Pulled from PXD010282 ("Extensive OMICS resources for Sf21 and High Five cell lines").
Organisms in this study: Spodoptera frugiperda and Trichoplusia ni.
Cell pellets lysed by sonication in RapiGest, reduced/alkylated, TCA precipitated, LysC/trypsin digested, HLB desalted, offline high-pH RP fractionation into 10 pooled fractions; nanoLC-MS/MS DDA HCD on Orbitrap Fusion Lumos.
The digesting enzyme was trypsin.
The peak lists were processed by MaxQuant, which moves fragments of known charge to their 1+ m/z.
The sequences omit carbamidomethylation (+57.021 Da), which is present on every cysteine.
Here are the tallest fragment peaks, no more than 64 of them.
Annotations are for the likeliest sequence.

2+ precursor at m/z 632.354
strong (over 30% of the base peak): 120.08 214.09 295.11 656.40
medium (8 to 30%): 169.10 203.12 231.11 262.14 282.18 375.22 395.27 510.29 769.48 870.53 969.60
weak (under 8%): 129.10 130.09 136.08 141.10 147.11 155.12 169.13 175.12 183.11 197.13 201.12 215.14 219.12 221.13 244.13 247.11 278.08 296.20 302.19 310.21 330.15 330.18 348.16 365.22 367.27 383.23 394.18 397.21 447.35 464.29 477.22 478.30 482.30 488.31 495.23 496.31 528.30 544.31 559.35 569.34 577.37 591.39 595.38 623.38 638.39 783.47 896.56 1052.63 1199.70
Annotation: Imm-F 120.08, y1-H2O 129.10, y1-NH3 130.09, int PA-CO 141.10, y1 147.11, int PA 169.10, int VT-H2O 183.11, int TL-H2O 197.13, int VT 201.12, int TL 215.14, int M[+15.9949]V-CO 219.12, b2-CH4SO 231.11, y2-H2O 244.13, int M[+15.9949]V 247.11, y2 262.14, int LPA 282.18, b2 295.11, int M[+15.9949]VT-H2O 330.15, b3-CH4SO 330.18, int M[+15.9949]VT 348.16, y3 375.22, int TLPA 383.23, b3 394.18, int LPAL 395.27, b4-H2O 477.22, y4 488.31, b4 495.23, int PALLD 510.29, b5-CH4SO 544.31, y5 559.35, y6-H2O 638.39, y6 656.40, y7 769.48, y8 870.53, y9 969.60, y10-CH4SO 1052.63
Sequence: FM[+15.9949]VTLPALLDK - confident
Modifications: oxidation on M2; Chemical formula: C59H98N12O16S; Share of listed intensity explained: 64%; Backbone bonds with an ion: 9 of 10; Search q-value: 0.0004; Protein match: Cohesin subunit SA-1 isoform X1 (LOC118272434, A0A2H1W7V1); Species: Spodoptera frugiperda; Measured neutral mass: 1262.693 Da; Cleavage: one end was not made by the enzyme; Residues whose order the peaks leave open: F1-M2